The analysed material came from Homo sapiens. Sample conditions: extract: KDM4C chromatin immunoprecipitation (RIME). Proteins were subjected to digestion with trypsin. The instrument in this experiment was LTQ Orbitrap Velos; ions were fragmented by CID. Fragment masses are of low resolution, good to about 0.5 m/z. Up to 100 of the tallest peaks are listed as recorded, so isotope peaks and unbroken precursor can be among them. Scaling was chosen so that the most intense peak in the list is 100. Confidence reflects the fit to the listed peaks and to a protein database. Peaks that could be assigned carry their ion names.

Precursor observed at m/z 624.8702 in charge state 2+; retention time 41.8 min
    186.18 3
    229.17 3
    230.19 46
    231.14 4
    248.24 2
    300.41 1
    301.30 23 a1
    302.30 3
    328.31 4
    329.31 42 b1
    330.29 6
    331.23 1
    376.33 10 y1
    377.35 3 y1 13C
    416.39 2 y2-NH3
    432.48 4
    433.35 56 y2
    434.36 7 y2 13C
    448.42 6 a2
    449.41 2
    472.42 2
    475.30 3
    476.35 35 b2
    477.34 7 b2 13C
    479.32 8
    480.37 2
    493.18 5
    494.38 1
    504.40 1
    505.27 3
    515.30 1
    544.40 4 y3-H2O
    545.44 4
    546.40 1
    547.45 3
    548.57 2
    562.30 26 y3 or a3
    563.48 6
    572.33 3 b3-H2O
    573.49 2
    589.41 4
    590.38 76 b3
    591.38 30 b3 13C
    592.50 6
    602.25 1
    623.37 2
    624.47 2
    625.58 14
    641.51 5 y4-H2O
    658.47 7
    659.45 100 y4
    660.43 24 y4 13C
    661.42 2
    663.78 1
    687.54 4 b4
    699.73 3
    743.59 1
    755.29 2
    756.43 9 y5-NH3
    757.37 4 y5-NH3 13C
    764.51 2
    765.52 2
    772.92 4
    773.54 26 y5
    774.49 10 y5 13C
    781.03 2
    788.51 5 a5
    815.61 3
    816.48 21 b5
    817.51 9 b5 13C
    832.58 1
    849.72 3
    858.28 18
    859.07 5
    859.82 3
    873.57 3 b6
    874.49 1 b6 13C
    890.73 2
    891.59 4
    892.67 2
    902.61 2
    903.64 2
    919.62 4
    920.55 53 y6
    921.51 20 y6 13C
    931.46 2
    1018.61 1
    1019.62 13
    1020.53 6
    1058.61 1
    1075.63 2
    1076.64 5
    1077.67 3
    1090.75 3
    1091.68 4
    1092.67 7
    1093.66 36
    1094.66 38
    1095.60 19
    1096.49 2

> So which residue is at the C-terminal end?
Lysine, i.e. K.

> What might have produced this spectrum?
1. (tmt)-VFNPEGK(tmt) [almost certain, 99%]

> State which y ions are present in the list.
y1, y2, y4, y5 and y6.

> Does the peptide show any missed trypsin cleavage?
Zero missed sites.

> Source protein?
General transcription factor 3C polypeptide 4 (GTF3C4, Q9UKN8), residues 150 to 156.

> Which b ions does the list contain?
b1, b2, b3, b4, b5 and b6.